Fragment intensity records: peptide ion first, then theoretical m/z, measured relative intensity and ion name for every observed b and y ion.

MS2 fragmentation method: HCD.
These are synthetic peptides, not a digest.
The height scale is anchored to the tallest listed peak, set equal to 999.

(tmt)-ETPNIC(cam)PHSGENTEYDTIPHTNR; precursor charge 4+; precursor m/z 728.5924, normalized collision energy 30
175.119 90 y1+
264.138 80 y4++
289.162 20 y2+
312.664 250 y5++
359.213 40 b1+
369.206 10 y6++
390.210 100 y3+
460.260 90 b2+
527.268 120 y4+
589.795 40 b8++
624.321 999 y5+
633.311 20 b9++
671.356 150 b4+
726.343 80 b11++
737.405 60 y6+
783.364 110 b12++
784.440 120 b5+
833.888 90 b13++
838.453 80 y7+
898.410 280 b14++
944.471 180 b6+
953.480 80 y8+
979.941 50 b15++
984.446 30 y17++
1037.455 140 b16++
1087.979 60 b17++
1116.543 70 y9+
1178.583 40 b8+
1265.615 20 b9+

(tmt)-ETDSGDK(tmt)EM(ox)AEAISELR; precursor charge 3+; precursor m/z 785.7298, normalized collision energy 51
175.119 999 y1+
288.203 739 y2+
359.213 470 b1+
417.246 90 y3+
460.260 130 b2+
504.278 80 y4+
575.287 619 b3+
596.317 100 b7++
617.362 80 y5+
660.838 140 b8++
662.319 90 b4+
688.399 160 y6+
719.341 100 b5+
817.441 30 y7+
834.368 460 b6+
888.479 100 y8+
1034.493 20 b15++
1164.557 20 y10+

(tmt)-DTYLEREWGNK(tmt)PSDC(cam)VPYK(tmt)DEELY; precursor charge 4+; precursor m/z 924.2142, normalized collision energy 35
182.081 110 y1+
295.165 61 y2+
345.197 256 b1+
446.245 61 b2+
504.272 85 b6++
568.793 61 b7++
609.308 97 b3+
617.665 73 b11+++
643.329 49 y8++
650.016 12 b12+++
661.833 24 b8++
679.026 37 b13+++
690.343 12 b9++
717.369 999 b14+++
722.392 73 b4+
747.365 49 b10++
770.712 329 b15+++
803.735 171 b16+++
836.086 24 b17+++
851.435 158 b5+
890.440 12 b18+++
925.994 37 b11++
948.474 24 y19+++
991.488 110 y20+++
1009.526 12 b19+++
1025.535 73 y6+
1075.550 134 b14++
1117.220 12 y23+++
1133.897 12 b22+++
1155.565 49 b15++
1188.599 37 y7+
1205.099 37 b16++
1285.651 244 y8+
1335.157 12 b18++
1344.157 12 y18++
1493.722 12 b10+
1544.750 49 y10+

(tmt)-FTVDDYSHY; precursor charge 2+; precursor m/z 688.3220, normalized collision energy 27
319.140 370 y2+
377.239 50 b1+
406.172 90 y3+
478.286 40 b2+
569.235 110 y4+
577.355 50 b3+
597.785 280 b8++
684.262 90 y5+
692.382 220 b4+
799.289 10 y6+
807.409 609 b5+
898.358 10 y7+
970.472 350 b6+
999.405 30 y8+
1057.504 999 b7+

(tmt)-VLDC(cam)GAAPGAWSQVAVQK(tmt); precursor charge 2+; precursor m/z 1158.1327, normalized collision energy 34
329.239 292 b1+
376.276 292 y1+
442.323 195 b2+
504.334 414 y2+
557.350 634 b3+
603.403 244 y3+
674.440 366 y4+
700.398 24 y11++
717.380 97 b4+
773.508 122 y5+
774.402 122 b5+
845.439 560 b6+
901.567 73 y6+
916.476 999 b7+
988.599 171 y7+
1070.550 49 b9+
1141.587 146 b10+
1174.678 97 y8+
1302.737 49 y10+
1327.667 73 b11+
1399.790 585 y11+
1414.699 24 b12+
1470.827 122 y12+
1541.864 24 y13+
1598.885 24 y14+
1641.826 49 b14+
1758.916 73 y15+

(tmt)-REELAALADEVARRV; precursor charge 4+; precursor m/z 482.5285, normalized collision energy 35
118.086 30 y1+
251.166 80 y4++
258.161 30 b2++
300.701 250 y5++
322.682 180 b3++
365.222 599 y6++
379.224 60 b4++
414.742 110 b5++
450.261 310 b6++
458.254 999 y8++
506.803 290 b7++
514.796 130 y9++
542.322 110 b8++
550.315 190 y10++
551.976 20 b13+++
585.833 230 y11++
599.835 809 b9++
642.375 110 y12++
664.356 200 b10++
706.896 30 y13++
899.515 50 b6+

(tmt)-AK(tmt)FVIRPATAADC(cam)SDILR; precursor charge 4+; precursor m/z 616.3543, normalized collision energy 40
175.119 999 y1+
288.203 150 y2+
301.207 90 b1+
329.736 80 b2++
391.934 70 b6+++
401.287 679 y3+
403.270 160 b3++
452.805 430 b4++
481.646 50 b9+++
505.325 150 b10+++
509.347 190 b5++
516.314 120 y4+
529.005 40 b11+++
567.347 450 b12+++
587.397 40 b6++
603.346 200 y5+
620.690 50 b13+++
688.043 290 b15+++
757.485 80 b10++
763.377 440 y6+
850.517 150 b12++
878.404 160 y7+
949.441 160 y8+
974.048 50 b14++
1020.478 120 y9+
1031.561 180 b15++
1121.526 80 y10+
1289.615 170 y12+

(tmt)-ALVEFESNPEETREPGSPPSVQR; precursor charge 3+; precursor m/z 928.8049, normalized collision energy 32
175.119 659 y1+
301.207 739 b1+
303.178 70 y2+
342.195 110 y6++
402.246 50 y3+
414.291 739 b2+
462.749 70 y9++
489.278 20 y4+
513.360 569 b3+
586.331 80 y5+
605.320 70 y11++
642.402 599 b4+
655.844 989 y12++
683.383 470 y6+
720.365 390 y13++
770.416 70 y7+
784.887 10 y14++
789.471 250 b5+
827.437 70 y8+
833.413 320 y15++
866.441 280 b13++
890.435 110 y16++
918.513 430 b6+
924.490 999 y9+
930.962 460 b14++
933.951 529 y17++
979.489 10 b15++
998.472 170 y18++
1005.545 180 b7+
1008.000 70 b16++
1051.516 450 b17++
1053.532 220 y10+
1072.006 410 y19++
1100.042 30 b18++
1119.588 380 b8+
1136.527 430 y20++
1186.062 480 y21++
1192.084 100 b20++
1241.619 80 b21++
1242.604 460 y22++
1305.648 190 b22++
1310.681 30 y12+
1345.684 90 b10+
1474.726 110 b11+

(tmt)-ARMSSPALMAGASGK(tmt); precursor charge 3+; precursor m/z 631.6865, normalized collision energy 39
229.158 80 b2++
260.668 40 y3++
301.207 80 b1+
338.194 40 b4++
376.276 609 y1+
381.710 210 b5++
430.237 230 b6++
433.297 889 y2+
457.308 40 b2+
465.755 999 b7++
520.329 639 y3+
522.297 709 b8++
587.817 240 b9++
591.366 220 y4+
623.336 80 b10++
648.388 699 y5+
651.847 70 b11++
719.425 549 y6+
762.413 170 b5+
850.465 180 y7+
859.466 100 b6+
930.503 799 b7+
1043.587 310 b8+
1174.627 50 b9+
1218.671 40 y11+